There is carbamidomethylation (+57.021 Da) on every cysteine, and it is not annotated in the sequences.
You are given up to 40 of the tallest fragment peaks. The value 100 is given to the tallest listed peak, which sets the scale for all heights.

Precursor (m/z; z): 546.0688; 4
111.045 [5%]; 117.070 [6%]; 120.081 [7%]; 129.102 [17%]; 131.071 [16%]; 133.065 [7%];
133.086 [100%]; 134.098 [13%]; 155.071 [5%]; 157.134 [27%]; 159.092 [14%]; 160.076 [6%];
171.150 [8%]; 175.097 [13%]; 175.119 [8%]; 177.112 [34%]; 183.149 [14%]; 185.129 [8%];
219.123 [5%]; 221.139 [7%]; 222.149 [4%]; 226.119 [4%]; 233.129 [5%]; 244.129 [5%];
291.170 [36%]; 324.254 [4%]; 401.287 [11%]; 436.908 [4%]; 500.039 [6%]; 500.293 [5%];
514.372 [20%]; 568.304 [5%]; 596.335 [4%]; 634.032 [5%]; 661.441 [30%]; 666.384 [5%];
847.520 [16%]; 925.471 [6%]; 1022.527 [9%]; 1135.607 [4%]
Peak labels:
120.081	imm F
157.134	a2
159.092	imm W
175.119	y1
185.129	b2
401.287	y3
500.039	y16^4+
500.293	y16^4+ iso1
514.372	y4
596.335	y14^3+
634.032	y15^3+
661.441	y5
847.520	y6
Sequence: ALPIDRPNTLDKWFLILR
Match confidence: 0.99
Modified residues: none
Molecular formula: C103H165N27O25
Theoretical neutral mass: 2180.2470 Da
Explained intensity: 32%
Protein match: Rho GTPase-activating protein 36 (ARHGAP36, Q6ZRI8)
Protein's organism: Homo sapiens
Observed mass: 2180.246 Da
Residues the ladder does not order: A1-L2, D5-K12

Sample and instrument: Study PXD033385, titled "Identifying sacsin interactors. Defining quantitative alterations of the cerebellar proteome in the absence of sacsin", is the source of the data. The study covers Homo sapiens and Mus musculus. Sample details: strain: SH-SY5Y; material: SH-SY5Y cells differentiated into neurons; genotype: wild type; treatment: anti-sacsin immunoprecipitation; extract: sacsin immunoprecipitation eluate; method: Q Exactive HF. The proteins were cleaved with trypsin. The method of fragmentation was HCD.